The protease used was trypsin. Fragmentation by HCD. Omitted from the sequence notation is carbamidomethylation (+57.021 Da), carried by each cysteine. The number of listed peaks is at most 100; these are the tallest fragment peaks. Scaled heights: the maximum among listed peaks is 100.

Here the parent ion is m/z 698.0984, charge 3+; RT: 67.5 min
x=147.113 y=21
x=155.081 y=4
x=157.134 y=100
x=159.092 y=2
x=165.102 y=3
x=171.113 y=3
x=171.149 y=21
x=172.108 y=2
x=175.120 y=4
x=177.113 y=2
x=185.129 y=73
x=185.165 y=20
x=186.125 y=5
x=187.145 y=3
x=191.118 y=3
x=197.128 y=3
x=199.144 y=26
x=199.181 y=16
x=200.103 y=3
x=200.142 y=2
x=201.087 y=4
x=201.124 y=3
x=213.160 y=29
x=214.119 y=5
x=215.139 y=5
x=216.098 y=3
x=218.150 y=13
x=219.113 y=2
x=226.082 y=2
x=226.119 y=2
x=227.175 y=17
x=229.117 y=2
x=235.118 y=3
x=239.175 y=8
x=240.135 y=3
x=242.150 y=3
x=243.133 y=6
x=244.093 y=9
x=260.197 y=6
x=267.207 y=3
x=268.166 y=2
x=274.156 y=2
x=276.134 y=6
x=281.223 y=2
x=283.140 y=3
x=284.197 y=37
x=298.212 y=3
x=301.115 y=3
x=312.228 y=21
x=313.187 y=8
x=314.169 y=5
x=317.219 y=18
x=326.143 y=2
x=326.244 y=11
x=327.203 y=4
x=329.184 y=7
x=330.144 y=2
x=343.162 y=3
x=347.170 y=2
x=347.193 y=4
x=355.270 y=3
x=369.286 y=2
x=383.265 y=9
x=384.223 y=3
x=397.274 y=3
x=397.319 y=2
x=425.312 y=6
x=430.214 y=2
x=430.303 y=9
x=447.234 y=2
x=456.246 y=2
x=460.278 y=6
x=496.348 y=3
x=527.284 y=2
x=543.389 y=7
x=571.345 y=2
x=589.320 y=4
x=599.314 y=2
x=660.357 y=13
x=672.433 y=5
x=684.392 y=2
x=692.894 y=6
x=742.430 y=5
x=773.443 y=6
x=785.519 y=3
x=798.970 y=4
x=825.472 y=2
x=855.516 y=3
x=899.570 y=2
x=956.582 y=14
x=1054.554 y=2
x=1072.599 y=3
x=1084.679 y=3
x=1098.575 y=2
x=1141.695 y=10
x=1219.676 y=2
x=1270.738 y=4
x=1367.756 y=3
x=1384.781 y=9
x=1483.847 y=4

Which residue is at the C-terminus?
K (lysine).

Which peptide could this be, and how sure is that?
AIVVLLVNEGKGNLELLGLK 99%

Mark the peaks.
147.113 y1, 157.134 a2, 171.113 LG internal, 171.149 VV-CO internal, 185.129 b2, 185.165 IV-CO internal, 186.125 GK internal, 199.144 VV internal, 199.181 LL-CO internal, 213.160 IV internal, 214.119 VN internal, 215.139 LE-CO internal, 216.098 NE-CO internal, 226.082 NE-H2O internal, 227.175 LL internal, 243.133 LE internal, 244.093 NE internal, 260.197 y2, 284.197 b3, 301.115 NEG internal, 312.228 IVV internal, 317.219 y3, 326.244 VLL internal, 327.203 LVN internal, 343.162 VNE internal, 355.270 a4, 383.265 b4, 425.312 IVVL internal, 430.303 y4, 456.246 LVNE internal, 496.348 b5, 543.389 y5, 571.345 y11++, 672.433 y6, 692.894 y13++, 742.430 y14++, 785.519 y7, 798.970 y15++, 855.516 y16++, 956.582 y9, 1084.679 y10, 1141.695 y11, 1270.738 y12, 1367.756 y13-NH3, 1384.781 y13, 1483.847 y14

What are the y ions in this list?
y1, y2, y3, y4, y5, y6, y7, y9, y10, y11, y12, y13, y14, y15 and y16.

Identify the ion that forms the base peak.
mz=157.134; ion=a2; description=the first 2 residues (AI), charge 1+, minus CO

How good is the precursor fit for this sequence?
Calculated m/z 698.0962 implies an error of +3.2 ppm.